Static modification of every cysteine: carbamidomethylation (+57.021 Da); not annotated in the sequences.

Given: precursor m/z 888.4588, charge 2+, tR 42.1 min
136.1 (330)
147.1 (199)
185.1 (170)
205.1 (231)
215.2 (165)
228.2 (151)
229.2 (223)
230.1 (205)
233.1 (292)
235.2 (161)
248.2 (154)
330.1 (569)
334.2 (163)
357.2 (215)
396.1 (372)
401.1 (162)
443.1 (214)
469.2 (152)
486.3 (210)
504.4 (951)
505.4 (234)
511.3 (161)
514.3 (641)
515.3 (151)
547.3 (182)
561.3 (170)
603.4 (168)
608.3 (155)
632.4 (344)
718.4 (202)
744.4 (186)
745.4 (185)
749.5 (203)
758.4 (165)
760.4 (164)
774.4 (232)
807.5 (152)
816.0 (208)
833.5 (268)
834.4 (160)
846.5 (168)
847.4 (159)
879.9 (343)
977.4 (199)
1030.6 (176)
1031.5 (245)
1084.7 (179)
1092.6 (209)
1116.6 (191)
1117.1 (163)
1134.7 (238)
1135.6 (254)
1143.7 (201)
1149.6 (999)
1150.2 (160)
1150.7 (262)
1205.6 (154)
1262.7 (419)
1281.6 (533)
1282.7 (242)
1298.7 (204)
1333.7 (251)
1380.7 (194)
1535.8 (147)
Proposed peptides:
#1 DDVIAIGDSATDVPLFK (99%)
Mods: none
Calculated mass: 1774.8989 Da
Error: +2.3 ppm
Bonds covered: 10 of 16
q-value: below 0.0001
Protein: Phosphoglycolate phosphatase (Nmar_0685, A9A492)
Position in protein: 170-186
Species: Nitrosopumilus maritimus
Measured neutral mass: 1774.903 Da
Residues the ladder does not order: D1-V3, S9-T11, P14-F16
What each peak is:
- 147.1: y1
- 504.4: y4
- 603.4: y5
- 718.4: y6
- 977.4: y9
- 1092.6: y10
- 1149.6: y11
- 1262.7: y12
- 1333.7: y13
- 330.1: b3
- 443.1: b4
- 514.3: b5
- 1030.6: a11
- 486.3: a5 or y4-H2O
- 879.9: p-H2O++
- 505.4: y4 iso1
- 515.3: b5 iso1

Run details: Derived from Nitrosopumilus maritimus SCM1. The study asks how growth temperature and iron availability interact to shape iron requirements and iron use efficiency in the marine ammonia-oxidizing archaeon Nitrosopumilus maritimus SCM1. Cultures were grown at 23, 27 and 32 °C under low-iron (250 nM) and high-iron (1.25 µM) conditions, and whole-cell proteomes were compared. Protease used: trypsin. MS/MS acquired on Orbitrap Fusion. Fragment m/z values are accurate only to about 0.5.